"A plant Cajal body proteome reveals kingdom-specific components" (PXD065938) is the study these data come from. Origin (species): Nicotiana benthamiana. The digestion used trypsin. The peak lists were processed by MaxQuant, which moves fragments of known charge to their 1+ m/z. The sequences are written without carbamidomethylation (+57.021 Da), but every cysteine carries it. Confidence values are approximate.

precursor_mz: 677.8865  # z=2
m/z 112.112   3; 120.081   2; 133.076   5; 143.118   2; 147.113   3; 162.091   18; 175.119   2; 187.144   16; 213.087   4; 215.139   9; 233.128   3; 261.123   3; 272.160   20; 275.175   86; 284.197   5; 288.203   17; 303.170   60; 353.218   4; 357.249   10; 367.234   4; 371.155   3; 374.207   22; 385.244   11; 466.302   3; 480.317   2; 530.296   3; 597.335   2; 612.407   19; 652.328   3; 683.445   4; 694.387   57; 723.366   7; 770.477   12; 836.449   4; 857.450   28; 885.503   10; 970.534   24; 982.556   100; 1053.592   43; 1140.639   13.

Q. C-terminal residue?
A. It is arginine (R).

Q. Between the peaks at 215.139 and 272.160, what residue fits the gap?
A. The match is glycine (G): gap 57.021, residue mass 57.021.

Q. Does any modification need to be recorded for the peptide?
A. No, nothing to report.

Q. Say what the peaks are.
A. 175.119 (y1 +R) | 288.203 (y2 +I) | 597.335 (y5 +PPD) | 694.387 (y6 +P) | 857.450 (y7 +Y) | 970.534 (y8 +I) | 1140.639 (y10 +GI) | 215.139 (b2 +TI) | 272.160 (b3 +G) | 385.244 (b4 +I) | 367.234 (b4-H2O) | 480.317 (b5-H2O) | 187.144 (a2) | 357.249 (a4) | 284.197 (IGI internal) | 374.207 (IYP internal)

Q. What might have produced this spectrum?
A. TIGIIYPPPDIR 90%

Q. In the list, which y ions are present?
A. y1, y2, y5, y6, y7, y8 and y10.